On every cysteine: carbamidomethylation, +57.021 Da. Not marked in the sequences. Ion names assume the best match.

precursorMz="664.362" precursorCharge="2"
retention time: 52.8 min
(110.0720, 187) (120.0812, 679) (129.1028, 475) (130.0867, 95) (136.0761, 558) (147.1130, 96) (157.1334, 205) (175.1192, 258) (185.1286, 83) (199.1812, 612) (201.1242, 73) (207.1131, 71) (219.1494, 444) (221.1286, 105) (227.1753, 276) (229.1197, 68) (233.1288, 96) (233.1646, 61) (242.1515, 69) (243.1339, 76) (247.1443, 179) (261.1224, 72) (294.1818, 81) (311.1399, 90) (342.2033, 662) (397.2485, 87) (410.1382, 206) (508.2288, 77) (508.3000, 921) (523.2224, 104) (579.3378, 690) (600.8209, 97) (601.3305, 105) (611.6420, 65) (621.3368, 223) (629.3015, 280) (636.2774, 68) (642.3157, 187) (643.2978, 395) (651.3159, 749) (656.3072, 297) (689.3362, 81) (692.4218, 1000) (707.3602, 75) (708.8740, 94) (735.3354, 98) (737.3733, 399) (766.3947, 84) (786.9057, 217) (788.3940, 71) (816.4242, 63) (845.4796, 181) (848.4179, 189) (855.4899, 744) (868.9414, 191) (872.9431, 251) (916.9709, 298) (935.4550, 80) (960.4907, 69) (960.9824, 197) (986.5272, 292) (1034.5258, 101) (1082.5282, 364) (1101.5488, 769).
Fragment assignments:
y1 175.1192
y4 508.3000
y5 579.3378
y6 692.4218
y7 855.4899
y8 986.5272
y9 1101.5488
b2 227.1753
b3 342.2033
a2 199.1812
int(LA-CO) 157.1334
int(LA) 185.1286
int(LD-CO) 201.1242
int(LD) 229.1197
int(DMY) 410.1382
int(LDMY) 523.2224
Imm-H 110.0720
Imm-Y 136.0761
Sequence: LLDMYLAPHVR
Certainty: 99%
Modified residues: none
Elemental formula: C61H98N16O15S
Intensity explained: 48%
Bond coverage: 7 of 10
Protein's organism: Homo sapiens
Observed mass: 1326.709 Da

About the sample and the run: In terms of species, the sample is from Homo sapiens. The peptide ions were fragmented by HCD.